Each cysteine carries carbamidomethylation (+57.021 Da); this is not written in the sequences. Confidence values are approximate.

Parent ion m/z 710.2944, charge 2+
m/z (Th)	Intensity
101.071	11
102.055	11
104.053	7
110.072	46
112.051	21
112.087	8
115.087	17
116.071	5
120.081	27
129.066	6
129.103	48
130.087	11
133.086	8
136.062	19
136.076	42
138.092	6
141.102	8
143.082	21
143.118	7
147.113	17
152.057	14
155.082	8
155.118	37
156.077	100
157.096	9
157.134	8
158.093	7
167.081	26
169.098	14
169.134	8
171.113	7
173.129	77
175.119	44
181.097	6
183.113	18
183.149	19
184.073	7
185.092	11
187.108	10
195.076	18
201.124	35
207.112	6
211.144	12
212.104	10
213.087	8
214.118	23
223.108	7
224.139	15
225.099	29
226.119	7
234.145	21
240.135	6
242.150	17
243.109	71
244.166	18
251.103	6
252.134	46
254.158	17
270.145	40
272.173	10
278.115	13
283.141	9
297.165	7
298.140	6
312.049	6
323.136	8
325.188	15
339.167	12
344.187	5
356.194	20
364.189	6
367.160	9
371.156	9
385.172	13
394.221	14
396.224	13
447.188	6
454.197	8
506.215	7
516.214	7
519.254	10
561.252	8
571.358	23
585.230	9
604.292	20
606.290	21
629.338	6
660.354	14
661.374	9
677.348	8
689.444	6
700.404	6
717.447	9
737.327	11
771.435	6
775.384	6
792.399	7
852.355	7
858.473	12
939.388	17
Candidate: ISS[+79.9663]ISDMSYLSH
Estimated probability: 0.90
Next best: none
Monoisotopic mass: 1418.5789 Da
Precursor mass error: -3.3 ppm
Share of listed intensity explained: 36%
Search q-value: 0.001
Measured neutral mass: 1418.574 Da
Annotation:
y1	156.077
y2	243.109
y3	356.194
y4	519.254
y5	606.290
y6	737.327
y7	852.355
y8	939.388
b2	201.124
y2-H2O	225.099
y10-H3PO4++	561.252
b2-H2O	183.113
b3-H3PO4	270.145
a2	173.129
int SYL	364.189
int ISDM	447.188
imm. M	104.053
imm. H	110.072
imm. Y	136.076

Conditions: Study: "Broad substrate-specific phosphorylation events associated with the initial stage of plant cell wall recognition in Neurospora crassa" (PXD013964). Origin (species): Neurospora crassa. Digestion protease: trypsin. These spectra were measured on Q Exactive.